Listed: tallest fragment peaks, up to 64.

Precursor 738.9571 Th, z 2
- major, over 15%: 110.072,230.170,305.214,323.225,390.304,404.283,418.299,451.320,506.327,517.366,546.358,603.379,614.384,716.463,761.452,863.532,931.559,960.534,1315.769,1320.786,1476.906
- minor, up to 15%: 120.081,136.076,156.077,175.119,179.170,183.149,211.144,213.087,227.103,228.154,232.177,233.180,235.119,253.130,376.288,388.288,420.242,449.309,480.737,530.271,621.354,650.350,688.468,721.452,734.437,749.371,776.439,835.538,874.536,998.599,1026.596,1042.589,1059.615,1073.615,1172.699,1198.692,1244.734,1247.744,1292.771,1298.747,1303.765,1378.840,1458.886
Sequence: (+304.21)-LQGLFYK(+304.21)
Conf.: 0.99
Precursor mass error: -0.1 ppm
Cleavages seen: 6 of 6
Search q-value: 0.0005
Neutral mass: 1475.900 Da
Matched peaks:
imm F	120.08
imm Y	136.08
cleaved tag	305.21
a1	390.30
b1	418.30
y1	451.32
b2	546.36
b3	603.38
y2	614.38
a4	688.47
b4	716.46
y3	761.45
a5	835.54
b5	863.53
y4	874.54
y5	931.56
a6	998.60
b6	1026.60
y6-NH3	1042.59
y6	1059.62
prec	1476.91

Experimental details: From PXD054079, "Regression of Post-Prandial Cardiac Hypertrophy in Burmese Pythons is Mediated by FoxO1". Sample species: Python bivittatus. Recorded for this sample: material: heart ventricle tissue; mixed: pooled feeding timepoints (TMT multiplex). Protease used: trypsin. Instrument | Q Exactive HF-X. Charge deconvolution was applied to those fragments whose charge was readable.